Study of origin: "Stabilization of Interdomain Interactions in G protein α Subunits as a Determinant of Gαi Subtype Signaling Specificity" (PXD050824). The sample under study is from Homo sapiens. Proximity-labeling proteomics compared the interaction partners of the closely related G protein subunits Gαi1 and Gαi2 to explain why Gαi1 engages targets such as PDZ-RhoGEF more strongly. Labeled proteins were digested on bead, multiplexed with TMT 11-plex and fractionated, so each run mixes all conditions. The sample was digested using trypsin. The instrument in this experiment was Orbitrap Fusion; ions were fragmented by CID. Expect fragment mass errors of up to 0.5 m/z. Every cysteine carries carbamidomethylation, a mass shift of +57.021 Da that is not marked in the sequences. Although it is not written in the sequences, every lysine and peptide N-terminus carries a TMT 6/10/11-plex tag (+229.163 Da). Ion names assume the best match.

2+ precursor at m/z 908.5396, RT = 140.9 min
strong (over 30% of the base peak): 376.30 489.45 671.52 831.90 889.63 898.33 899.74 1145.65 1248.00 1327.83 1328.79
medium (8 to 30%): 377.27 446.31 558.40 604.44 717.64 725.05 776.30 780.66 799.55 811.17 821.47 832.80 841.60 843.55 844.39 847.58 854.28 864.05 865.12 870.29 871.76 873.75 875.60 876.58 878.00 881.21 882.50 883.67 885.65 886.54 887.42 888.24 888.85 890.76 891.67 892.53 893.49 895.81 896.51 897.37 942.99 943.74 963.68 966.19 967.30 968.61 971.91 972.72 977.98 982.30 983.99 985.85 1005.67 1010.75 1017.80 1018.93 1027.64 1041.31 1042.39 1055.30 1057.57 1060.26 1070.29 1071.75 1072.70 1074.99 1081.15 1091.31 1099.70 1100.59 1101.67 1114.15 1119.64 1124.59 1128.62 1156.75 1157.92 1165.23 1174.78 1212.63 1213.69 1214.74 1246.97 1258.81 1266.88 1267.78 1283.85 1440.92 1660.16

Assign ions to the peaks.
376.30 [y1] | 489.45 [y2] | 604.44 [y3] | 717.64 [y4] | 1145.65 [y7] | 1258.81 [y8] | 558.40 [b3] | 671.52 [b4] | 799.55 [b5] | 1099.70 [b7] | 1327.83 [b9] | 1440.92 [b10] | 896.51 [b6-NH3] | 899.74 [precursor-H2O++] | 377.27 [y1 M+1] | 1100.59 [b7 M+1] | 1328.79 [b9 M+1]

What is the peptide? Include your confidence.
  NTLLQNWLDIK (0.99)

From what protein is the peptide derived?
Inactive tyrosine-protein kinase PEAK1 (PEAK1, Q9H792), residues 1688 to 1698.

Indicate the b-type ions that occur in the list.
b3, b4, b5, b7, b9 and b10.

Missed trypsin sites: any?
No, none.